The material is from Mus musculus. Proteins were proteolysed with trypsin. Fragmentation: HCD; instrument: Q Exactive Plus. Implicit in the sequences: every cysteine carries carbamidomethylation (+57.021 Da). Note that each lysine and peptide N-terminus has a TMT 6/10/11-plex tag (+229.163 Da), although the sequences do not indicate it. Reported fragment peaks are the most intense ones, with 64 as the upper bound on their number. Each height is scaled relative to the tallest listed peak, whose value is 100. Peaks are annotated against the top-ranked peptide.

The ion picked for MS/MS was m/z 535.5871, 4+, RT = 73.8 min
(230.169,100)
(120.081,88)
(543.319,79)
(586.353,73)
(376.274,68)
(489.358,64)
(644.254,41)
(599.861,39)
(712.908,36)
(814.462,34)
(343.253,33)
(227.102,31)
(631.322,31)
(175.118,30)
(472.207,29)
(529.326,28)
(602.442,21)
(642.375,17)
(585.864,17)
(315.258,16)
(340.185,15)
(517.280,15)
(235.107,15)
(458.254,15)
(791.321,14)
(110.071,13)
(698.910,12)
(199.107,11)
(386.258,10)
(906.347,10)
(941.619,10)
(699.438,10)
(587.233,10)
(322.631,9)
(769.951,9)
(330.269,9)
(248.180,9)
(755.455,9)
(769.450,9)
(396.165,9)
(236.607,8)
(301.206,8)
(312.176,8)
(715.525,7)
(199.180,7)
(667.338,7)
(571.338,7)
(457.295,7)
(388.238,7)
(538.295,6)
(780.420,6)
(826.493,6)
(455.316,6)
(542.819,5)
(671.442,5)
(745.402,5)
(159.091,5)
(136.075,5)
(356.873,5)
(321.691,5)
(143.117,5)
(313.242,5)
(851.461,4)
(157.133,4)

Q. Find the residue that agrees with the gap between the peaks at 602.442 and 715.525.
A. The distance between the peaks is 113.083, which fits the residue mass of leucine or isoleucine (L/I), 113.084.

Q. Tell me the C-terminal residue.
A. K (lysine).

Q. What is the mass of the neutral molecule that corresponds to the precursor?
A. The expression (m/z − 1.00728) × 4 evaluates to 2138.319 Da.

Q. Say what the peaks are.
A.
230.169  tag ion
301.206  b1
340.185  internal LPE
376.274  y1
388.238  b2
489.358  y2
517.280  b3
543.319  b6²⁺
599.861  b7²⁺
602.442  y3
631.322  b4
712.908  b9²⁺
715.525  y4
769.450  b10²⁺
769.951  b10²⁺ iso1
941.619  y6

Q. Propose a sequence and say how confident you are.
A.
1. ASENPKLPELLLK, probability 99%

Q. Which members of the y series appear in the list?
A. y1, y2, y3, y4 and y6.

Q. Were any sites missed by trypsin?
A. The sequence shows 1: after K6.